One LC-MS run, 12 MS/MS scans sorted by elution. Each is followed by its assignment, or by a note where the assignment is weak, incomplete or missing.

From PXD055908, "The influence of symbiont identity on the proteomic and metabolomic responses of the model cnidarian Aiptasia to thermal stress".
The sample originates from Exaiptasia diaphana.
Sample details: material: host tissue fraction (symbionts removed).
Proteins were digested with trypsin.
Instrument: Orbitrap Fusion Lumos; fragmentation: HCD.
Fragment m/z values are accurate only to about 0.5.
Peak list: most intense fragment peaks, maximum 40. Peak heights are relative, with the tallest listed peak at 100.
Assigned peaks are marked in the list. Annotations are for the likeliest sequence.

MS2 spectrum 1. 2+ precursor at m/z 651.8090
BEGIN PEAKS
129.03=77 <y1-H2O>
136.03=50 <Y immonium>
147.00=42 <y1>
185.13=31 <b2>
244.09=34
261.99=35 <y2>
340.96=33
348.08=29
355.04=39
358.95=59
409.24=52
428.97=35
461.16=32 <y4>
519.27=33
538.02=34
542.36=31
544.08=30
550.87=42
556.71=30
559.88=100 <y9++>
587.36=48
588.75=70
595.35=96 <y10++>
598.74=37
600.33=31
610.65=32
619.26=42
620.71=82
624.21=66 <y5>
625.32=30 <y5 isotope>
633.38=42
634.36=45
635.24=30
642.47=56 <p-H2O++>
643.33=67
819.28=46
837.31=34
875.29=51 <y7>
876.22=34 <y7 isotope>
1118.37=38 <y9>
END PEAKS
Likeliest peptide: LANEGH(+57.02)YAQDK, moderate, 70%
Neutral mass: 1301.603 Da

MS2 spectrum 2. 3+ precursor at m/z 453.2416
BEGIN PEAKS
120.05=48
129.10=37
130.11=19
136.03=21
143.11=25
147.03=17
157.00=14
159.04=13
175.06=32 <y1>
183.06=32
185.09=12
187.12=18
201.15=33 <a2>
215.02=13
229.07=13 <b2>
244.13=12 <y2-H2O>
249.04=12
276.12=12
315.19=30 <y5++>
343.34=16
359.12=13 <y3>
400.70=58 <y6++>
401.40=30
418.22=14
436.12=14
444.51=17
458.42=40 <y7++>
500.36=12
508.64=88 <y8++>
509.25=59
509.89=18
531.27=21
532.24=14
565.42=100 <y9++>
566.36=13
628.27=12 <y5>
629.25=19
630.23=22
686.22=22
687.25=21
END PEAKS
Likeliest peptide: EVITDD(+57.02)RLPSR, moderate, 70%
Neutral mass: 1356.703 Da

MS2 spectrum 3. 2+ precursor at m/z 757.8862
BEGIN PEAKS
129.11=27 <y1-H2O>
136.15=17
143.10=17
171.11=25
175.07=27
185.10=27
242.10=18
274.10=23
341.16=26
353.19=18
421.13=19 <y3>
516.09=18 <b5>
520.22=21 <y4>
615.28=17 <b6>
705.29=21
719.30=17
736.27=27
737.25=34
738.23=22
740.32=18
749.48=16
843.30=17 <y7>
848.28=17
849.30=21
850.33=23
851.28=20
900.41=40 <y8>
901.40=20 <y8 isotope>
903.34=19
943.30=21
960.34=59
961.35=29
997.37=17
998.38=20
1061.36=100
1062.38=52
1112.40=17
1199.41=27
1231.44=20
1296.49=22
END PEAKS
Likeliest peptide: ATGD(+57.02)NVGPLIVNC(+57.02)K, very weak, 15%; alternatively (+57.02)-ATGDNVGPLIVNC(+57.02)K, very weak, 15%
The doubt is over which residue is modified.
Neutral mass: 1513.758 Da

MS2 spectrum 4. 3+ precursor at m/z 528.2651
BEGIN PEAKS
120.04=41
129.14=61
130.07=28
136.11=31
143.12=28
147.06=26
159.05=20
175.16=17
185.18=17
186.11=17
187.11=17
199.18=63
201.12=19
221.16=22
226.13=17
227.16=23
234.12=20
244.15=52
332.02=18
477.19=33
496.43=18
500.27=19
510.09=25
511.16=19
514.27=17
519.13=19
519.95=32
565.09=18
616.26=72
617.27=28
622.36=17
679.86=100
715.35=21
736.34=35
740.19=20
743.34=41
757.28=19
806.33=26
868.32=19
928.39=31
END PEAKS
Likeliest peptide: no confident match
Neutral mass: 1581.773 Da

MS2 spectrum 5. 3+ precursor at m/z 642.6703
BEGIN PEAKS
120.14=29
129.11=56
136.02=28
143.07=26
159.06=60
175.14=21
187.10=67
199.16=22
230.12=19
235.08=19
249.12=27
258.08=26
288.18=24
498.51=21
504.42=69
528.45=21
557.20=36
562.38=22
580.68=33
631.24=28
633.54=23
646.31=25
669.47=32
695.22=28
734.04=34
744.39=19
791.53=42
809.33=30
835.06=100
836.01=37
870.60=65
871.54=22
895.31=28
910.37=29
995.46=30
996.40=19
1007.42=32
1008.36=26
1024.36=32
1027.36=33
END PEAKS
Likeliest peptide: unidentified
Neutral mass: 1924.989 Da

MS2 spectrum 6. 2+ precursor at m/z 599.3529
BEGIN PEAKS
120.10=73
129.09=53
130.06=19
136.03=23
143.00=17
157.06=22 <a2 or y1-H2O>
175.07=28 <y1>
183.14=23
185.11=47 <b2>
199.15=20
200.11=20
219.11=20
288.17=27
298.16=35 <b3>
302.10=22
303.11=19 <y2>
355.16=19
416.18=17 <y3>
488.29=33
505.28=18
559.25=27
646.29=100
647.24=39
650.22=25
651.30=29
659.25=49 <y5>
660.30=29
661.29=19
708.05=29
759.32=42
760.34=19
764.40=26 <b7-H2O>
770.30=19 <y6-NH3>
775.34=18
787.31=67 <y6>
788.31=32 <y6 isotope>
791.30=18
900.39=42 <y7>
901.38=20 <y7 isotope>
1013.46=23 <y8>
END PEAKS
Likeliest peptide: LALLQGE(+57.02)LQR, moderate, 75%
Neutral mass: 1196.691 Da

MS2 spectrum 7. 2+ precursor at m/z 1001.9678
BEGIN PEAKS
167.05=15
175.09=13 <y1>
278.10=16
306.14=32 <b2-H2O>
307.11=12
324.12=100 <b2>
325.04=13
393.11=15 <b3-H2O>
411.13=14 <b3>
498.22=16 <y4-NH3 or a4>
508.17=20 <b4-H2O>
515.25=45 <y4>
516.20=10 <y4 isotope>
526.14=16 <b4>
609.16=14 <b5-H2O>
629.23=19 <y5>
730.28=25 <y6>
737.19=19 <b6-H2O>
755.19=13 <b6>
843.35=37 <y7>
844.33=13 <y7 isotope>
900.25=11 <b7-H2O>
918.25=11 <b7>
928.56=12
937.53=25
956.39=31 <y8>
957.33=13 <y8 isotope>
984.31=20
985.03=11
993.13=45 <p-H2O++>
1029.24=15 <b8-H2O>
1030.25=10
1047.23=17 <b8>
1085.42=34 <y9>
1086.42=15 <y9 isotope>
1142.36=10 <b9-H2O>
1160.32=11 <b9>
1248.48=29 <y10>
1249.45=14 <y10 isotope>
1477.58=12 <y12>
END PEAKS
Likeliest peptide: (+57.02)-EHSDTQYEILTNPGWR, weak, 60%; alternatively EH(+57.02)SDTQYEILTNPGWR, very weak, 15%
The doubt is over which residue is modified.
Neutral mass: 2001.921 Da

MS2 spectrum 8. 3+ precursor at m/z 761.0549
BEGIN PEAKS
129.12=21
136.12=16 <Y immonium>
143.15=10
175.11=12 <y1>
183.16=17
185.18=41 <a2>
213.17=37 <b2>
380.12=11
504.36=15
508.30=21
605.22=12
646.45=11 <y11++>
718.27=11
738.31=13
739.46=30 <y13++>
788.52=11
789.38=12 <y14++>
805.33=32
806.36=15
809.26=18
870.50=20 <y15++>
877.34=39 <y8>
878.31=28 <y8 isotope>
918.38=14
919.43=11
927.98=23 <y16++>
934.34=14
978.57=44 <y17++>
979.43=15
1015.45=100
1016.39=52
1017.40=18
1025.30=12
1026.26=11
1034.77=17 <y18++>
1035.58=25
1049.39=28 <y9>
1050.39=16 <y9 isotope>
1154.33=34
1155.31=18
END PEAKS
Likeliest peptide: VLITDYVADNKD(+57.02)PNYTGAVR, moderate, 70%
Neutral mass: 2280.143 Da

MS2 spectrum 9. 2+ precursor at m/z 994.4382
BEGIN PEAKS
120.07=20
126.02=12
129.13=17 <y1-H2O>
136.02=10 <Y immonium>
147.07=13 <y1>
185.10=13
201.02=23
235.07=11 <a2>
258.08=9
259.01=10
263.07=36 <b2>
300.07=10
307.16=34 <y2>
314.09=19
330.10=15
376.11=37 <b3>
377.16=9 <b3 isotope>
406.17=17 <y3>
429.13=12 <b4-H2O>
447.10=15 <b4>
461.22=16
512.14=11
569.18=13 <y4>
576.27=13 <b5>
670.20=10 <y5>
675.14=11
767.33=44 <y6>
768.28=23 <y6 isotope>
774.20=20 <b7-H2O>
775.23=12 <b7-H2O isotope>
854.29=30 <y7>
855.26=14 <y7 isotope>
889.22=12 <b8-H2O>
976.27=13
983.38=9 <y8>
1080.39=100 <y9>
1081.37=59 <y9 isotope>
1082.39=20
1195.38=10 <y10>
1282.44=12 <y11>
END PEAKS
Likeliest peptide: FDLAEESDPESPTYVC(+57.02)K picked at isotope +1, very strong, 99%
Modifications: carbamidomethylation on C16 | Theoretical neutral mass: 1985.8564 Da | Intensity explained: 75% | Bond coverage: 15 of 16 | Neutral mass: 1986.862 Da (M+1 peak)

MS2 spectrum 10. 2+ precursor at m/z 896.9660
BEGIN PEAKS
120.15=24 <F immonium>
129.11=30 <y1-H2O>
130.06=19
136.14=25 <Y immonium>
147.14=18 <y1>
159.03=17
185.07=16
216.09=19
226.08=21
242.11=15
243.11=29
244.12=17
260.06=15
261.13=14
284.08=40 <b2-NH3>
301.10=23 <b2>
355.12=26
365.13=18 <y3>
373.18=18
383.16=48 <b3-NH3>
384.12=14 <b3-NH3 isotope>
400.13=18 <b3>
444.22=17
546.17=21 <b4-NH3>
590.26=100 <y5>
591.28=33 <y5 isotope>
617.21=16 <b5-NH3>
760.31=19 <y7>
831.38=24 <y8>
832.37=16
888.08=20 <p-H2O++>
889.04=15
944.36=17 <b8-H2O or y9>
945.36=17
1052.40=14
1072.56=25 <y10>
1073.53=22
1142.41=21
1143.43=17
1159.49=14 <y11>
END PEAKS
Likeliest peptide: QD(+57.02)VYASQLAGIPQFAK, weak, 45%; alternatively (+57.02)-QDVYASQLAGIPQFAK, very weak, 20%
The doubt is over which residue is modified.
Neutral mass: 1791.917 Da

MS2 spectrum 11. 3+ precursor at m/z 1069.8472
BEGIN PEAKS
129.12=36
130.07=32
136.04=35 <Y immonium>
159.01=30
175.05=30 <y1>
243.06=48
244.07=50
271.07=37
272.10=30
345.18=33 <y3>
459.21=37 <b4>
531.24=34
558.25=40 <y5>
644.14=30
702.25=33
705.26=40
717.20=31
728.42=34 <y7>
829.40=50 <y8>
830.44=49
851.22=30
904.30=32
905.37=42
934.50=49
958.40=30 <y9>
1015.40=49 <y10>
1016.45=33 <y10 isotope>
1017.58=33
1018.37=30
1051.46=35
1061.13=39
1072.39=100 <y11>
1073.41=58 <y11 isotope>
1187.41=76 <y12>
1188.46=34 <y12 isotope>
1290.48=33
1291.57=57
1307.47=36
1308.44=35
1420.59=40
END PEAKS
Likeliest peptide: ETLDKQGYTTELQDFSYDGGETGINVVAR picked at isotope +1, strong, 90%
Modifications: none | Theoretical neutral mass: 3205.5051 Da | Intensity explained: 40% | Bond coverage: 10 of 28 | Neutral mass: 3206.520 Da (M+1 peak)

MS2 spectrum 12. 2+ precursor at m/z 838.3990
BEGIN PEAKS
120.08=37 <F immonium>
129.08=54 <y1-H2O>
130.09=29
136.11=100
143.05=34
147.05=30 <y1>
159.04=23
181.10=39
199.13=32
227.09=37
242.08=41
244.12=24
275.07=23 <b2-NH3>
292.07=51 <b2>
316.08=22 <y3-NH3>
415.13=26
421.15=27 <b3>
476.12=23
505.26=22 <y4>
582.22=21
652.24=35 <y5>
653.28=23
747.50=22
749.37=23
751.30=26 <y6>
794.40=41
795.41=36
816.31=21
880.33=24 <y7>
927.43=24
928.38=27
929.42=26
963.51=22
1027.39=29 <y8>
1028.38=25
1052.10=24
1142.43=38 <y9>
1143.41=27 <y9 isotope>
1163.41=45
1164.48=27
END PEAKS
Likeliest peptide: YQELDFEVFD(+57.02)SVK, moderate, 75%
Neutral mass: 1674.783 Da